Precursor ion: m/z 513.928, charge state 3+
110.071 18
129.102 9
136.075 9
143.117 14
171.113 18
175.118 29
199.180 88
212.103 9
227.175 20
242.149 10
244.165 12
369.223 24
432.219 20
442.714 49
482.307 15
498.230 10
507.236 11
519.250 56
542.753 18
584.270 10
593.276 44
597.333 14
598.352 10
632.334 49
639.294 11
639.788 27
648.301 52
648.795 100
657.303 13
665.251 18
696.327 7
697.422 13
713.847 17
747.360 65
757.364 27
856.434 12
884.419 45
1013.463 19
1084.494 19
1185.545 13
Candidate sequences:
- LLQTAEHN[+0.9840]ISGAER - confident, 99%
PTMs: deamidation on N8
Explained intensity: 76%
Bonds covered: 11 of 13
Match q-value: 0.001
Order not fixed by the main ion series: G11-E13
Peak identities:
- imm(H), 110.071
- y(1), 175.118
- a(2), 199.180
- b(2), 227.175
- int(LQ), 242.149
- y(4), 432.219
- y(8)^2, 442.714
- y(9)-H2O^2, 498.230
- y(9)^2, 507.236
- y(5), 519.250
- y(10)^2, 542.753
- y(11)-H2O^2, 584.270
- y(11)^2, 593.276
- y(6), 632.334
- y(12)-H2O^2, 648.301
- y(12)-NH3^2, 648.795
- y(12)^2, 657.303
- y(13)^2, 713.847
- y(7), 747.360
- y(8), 884.419
- y(9), 1013.463
- y(10), 1084.494
- y(11), 1185.545

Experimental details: The protease used was trypsin. What were the spectra measured on? LTQ Orbitrap Velos.